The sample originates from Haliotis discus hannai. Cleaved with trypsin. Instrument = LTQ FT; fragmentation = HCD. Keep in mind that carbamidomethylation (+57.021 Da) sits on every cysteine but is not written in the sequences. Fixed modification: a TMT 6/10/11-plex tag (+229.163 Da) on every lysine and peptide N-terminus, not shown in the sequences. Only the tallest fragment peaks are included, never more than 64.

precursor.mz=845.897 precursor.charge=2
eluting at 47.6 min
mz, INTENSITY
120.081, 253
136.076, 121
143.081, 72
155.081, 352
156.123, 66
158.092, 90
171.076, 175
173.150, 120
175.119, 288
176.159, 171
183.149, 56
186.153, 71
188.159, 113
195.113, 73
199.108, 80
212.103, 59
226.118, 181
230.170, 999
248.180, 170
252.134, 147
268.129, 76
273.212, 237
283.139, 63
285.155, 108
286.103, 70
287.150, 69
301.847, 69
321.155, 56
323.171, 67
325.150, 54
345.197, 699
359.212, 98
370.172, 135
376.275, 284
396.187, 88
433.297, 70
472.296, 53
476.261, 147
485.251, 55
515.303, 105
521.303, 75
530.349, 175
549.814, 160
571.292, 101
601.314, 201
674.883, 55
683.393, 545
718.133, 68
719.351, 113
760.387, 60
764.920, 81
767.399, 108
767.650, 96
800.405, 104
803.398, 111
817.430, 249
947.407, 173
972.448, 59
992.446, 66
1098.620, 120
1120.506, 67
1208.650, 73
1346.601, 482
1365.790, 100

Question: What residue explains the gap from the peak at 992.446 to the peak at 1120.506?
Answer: The spacing of 128.060 matches glutamine (Q), whose residue mass is 128.059.

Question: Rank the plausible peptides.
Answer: DPEQGSESFFYR (99%)

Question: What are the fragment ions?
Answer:
120.081: F immonium
136.076: Y immonium
158.092: y1-NH3+
175.119: y1+
230.170: intact tag
321.155: y2-NH3+
345.197: b1+
485.251: y3+
571.292: b3+
719.351: y5+
972.448: b7+
992.446: y8+
1120.506: y9+
1346.601: y11+

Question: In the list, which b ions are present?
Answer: b1, b3 and b7.

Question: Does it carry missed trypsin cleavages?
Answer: Zero.

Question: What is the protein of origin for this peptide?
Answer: Hemocyanin type 2 (A0A7R6MNQ8), residues 2616 to 2627.

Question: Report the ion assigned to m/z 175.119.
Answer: For m/z 175.119, the assignment is y1+: the last residue (R), charge 1+.